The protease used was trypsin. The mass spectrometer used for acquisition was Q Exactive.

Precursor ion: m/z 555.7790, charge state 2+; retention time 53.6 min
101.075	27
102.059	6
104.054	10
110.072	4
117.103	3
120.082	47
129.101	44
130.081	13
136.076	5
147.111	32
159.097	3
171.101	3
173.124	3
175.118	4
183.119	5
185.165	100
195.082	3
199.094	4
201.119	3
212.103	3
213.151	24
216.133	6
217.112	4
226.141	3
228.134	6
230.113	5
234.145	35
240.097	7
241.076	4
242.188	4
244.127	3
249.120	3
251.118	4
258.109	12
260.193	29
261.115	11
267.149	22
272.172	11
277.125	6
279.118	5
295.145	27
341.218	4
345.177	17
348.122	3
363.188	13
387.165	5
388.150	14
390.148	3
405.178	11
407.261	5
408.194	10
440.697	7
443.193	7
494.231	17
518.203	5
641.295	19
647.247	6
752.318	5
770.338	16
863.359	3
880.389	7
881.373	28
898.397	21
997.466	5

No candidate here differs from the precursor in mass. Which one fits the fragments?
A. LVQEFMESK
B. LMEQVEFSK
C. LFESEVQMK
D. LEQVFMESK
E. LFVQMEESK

Pick A, LVQEFMESK.

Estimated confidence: 99%
Matched peaks: 104.054 is immonium M | 120.082 is immonium F | 129.101 is y1-H2O | 147.111 is y1 | 185.165 is a2 | 216.133 is y2-H2O | 228.134 is internal VQ | 230.113 is internal QE-CO | 234.145 is y2 | 240.097 is internal QE-H2O | 258.109 is internal QE | 279.118 is internal FM | 341.218 is b3 | 345.177 is y3-H2O | 348.122 is internal MES | 363.188 is y3 | 387.165 is internal QEF-H2O | 405.178 is internal QEF | 440.697 is y7-H2O^2 | 494.231 is y4 | 641.295 is y5 | 770.338 is y6 | 880.389 is y7-H2O | 881.373 is y7-NH3 | 898.397 is y7 | 997.466 is y8